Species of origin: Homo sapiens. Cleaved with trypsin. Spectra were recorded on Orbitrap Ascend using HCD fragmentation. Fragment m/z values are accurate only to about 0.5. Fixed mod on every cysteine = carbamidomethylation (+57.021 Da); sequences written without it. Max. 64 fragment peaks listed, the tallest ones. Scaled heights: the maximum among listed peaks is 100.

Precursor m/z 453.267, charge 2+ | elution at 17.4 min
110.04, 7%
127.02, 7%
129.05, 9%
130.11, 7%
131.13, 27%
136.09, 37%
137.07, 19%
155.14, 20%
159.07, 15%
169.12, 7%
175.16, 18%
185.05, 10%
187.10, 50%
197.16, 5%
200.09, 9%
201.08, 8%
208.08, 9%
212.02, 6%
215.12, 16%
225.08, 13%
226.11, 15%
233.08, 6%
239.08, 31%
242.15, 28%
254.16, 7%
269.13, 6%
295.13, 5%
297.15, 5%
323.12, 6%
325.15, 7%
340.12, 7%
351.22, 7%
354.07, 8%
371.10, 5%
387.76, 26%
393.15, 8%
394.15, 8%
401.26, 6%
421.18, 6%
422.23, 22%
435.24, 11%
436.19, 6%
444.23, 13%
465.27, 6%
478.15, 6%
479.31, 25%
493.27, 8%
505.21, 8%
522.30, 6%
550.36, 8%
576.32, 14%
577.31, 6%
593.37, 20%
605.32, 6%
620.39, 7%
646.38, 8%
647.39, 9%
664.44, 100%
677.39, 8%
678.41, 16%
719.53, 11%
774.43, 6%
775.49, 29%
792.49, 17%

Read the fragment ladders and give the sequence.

Precursor m/z = 453.267, charge = 2+, neutral mass = 904.519 Da.

We read the y series from the C-terminus, starting from water plus a proton (19.018):
y? 155.14: +136.12 = a gap (residues unknown)
y? 226.11: +70.97 = A
y? 325.15: +99.04 = V
y? 422.23: +97.08 = P
y? 479.31: +57.08 = G
y? 593.37: +114.06 = N
y? 664.44: +71.07 = A
y? 792.49: +128.05 = K/Q
Last y -> MH+ (whole peptide): 113.04 = L/I

That gives L(K/Q)ANGPVA[gap 136.12]; these steps do not settle the rest. Each L may be isoleucine.

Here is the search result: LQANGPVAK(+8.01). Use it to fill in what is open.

136.12 = K(+8.01) (calculated 136.109)
Calculated mass 904.522 Da; observed 904.519 Da.

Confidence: 99%
Ions assigned: y1 (155.14) | y2-H2O (208.08) | b2-NH3 (225.08) | y2 (226.11) | b2 (242.15) | b3-H2O (295.13) | y6^2 (297.15) | y3 (325.15) | y4 (422.23) | parent-H2O^2 (444.23) | y5 (479.31) | y6-NH3 (576.32) | y6-NH3 iso1 (577.31) | y6 (593.37) | y7-H2O (646.38) | y7-NH3 (647.39) | y7 (664.44) | y8-H2O (774.43) | y8 (792.49)